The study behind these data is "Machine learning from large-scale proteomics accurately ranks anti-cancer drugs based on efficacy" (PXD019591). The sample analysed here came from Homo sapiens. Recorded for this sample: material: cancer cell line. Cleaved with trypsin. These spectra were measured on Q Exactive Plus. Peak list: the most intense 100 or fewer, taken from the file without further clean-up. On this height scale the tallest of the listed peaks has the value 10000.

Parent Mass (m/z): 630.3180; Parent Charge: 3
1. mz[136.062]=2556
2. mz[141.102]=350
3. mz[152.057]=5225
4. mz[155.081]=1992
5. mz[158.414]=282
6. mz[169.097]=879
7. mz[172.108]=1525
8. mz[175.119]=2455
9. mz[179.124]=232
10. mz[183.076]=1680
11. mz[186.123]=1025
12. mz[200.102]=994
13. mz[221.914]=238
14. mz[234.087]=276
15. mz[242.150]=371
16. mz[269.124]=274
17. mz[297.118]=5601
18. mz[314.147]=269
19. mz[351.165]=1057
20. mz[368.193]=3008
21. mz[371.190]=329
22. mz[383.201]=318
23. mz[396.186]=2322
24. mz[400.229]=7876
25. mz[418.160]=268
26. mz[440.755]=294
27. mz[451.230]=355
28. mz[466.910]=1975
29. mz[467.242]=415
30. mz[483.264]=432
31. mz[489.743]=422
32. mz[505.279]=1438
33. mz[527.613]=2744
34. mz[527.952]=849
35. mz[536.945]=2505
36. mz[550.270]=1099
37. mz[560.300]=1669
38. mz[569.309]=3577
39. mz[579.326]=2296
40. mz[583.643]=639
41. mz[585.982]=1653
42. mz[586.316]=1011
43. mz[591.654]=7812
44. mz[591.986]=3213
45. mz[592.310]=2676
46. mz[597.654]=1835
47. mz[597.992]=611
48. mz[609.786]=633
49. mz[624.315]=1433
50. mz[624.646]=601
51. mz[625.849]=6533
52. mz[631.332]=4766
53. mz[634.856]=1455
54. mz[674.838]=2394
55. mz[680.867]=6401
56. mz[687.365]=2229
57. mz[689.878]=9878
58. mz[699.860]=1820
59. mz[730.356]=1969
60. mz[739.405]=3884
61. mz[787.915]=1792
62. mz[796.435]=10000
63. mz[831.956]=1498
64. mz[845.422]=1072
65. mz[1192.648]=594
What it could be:
1. QANVQIQEIQRT[Phospho]PQR, 0.99
PTMs: phosphorylation on T12
Elemental formula: C75H130N27O28P
Calculated mass: 1887.9316 Da
Mass error: +0.3 ppm
Bond coverage: 6 of 14
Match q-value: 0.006
From protein: LINE-1 retrotransposable element ORF1 protein (L1RE1, Q9UN81)
Organism: Homo sapiens
Neutral mass: 1887.932 Da
Residues the ladder does not order: Q1-A2, V4-Q5, I6-E8, I9-T12, P13-Q14
Annotation: 172.108: a2 | 175.119: y1 | 183.076: b2-NH3 | 200.102: b2 | 242.150: int QI | 297.118: b3-NH3 | 314.147: b3 | 371.190: int IQE | 383.201: y3-NH3 | 396.186: b4-NH3 | 400.229: y3 | 440.755: y7-H3PO4(2+) | 483.264: y4-H3PO4 | 489.743: y7(2+) | 505.279: y8-H3PO4(2+) | 569.309: y9-H3PO4(2+) | 597.654: precursor-H3PO4(3+) | 597.992: precursor-H3PO4(3+) 13C | 609.786: y9-NH3(2+) | 624.315: precursor-H2O(3+) | 624.646: precursor-H2O(3+) 13C | 625.849: y10-H3PO4(2+) | 674.838: y10(2+) | 689.878: y11-H3PO4(2+) | 730.356: y11-NH3(2+) | 796.435: y13-H3PO4(2+) | 831.956: y14-H3PO4(2+) | 845.422: y13(2+)